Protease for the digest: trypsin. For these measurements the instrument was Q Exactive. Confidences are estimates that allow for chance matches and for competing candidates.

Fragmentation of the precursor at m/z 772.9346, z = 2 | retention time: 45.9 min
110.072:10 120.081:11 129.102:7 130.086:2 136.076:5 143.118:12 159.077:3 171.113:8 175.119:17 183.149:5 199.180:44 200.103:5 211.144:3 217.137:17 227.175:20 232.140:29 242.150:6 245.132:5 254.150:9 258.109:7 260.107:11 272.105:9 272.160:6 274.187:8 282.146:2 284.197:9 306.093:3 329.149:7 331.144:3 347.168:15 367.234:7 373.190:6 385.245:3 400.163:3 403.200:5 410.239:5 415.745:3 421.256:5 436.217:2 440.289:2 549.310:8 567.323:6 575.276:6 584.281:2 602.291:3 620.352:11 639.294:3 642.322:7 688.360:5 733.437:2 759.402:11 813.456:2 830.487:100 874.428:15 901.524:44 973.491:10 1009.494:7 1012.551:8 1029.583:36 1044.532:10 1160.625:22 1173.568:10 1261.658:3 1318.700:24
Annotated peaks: y1 at 175.119 | y2 at 274.187 | y3 at 421.256 | y4 at 549.310 | y5 at 620.352 | y6 at 733.437 | y7 at 830.487 | y7^2 at 415.745 | y8 at 901.524 | y9 at 1029.583 | y10 at 1160.625 | y12 at 1318.700 | b2 at 227.175 | b3 at 284.197 | b4 at 385.245 | y7-NH3 at 813.456 | y9-NH3 at 1012.551 | b4-H2O at 367.234 | a2 at 199.180 | internal-LG-CO at 143.118 | internal-GT at 159.077 | internal-LG at 171.113 | internal-PI-CO at 183.149 | internal-QA at 200.103 | internal-PI at 211.144 | internal-LGT-H2O at 254.150 | internal-MQ at 260.107 | internal-LGT at 272.160 | internal-MQA at 331.144 | internal-LGTM at 403.200 | internal-QAPI at 410.239 | imm(F) at 120.081
Top candidate: LLGTMQAPIAQFVR (99%)
Modified residues: none | Explained intensity: 66% | Observed mass: 1543.855 Da